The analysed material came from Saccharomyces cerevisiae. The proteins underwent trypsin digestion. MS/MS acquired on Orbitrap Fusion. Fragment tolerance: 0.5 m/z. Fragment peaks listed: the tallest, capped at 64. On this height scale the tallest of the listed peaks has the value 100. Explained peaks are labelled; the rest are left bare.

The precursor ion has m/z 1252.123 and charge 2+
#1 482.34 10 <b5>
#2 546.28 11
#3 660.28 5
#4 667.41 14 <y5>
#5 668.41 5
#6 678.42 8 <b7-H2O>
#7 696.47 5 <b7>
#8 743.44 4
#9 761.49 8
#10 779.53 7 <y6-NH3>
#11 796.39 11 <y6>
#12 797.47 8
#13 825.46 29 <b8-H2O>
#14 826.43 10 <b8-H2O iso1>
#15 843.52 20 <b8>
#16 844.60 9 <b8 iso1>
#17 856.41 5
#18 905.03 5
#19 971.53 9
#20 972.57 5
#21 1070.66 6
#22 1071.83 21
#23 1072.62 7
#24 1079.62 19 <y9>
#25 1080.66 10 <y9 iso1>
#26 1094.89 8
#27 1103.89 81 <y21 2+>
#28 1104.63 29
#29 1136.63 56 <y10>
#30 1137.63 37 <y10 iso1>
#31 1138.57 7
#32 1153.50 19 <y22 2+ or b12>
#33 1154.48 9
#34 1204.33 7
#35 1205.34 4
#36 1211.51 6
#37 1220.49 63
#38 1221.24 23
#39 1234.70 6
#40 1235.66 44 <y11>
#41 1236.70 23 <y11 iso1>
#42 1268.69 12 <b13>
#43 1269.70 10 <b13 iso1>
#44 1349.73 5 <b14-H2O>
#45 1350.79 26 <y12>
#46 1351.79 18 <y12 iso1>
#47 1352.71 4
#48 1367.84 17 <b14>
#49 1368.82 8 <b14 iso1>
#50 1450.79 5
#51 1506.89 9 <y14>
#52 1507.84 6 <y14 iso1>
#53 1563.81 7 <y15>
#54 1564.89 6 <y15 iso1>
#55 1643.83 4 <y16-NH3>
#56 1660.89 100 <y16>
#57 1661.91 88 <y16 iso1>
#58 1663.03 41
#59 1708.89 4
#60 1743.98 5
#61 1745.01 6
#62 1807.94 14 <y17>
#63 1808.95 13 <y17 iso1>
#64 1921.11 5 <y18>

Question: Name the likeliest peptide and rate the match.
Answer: TPVPSTLM[Oxidation]PGGVDVGPSVESYELR 0.99

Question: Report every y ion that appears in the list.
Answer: y5, y6, y9, y10, y11, y12, y14, y15, y16, y17, y18 and y21.

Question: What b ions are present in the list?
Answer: b5, b7, b8, b13 and b14.

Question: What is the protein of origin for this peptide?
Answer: SWI/SNF chromatin-remodeling complex subunit SNF5 (SNF5, P18480), residues 732 to 755.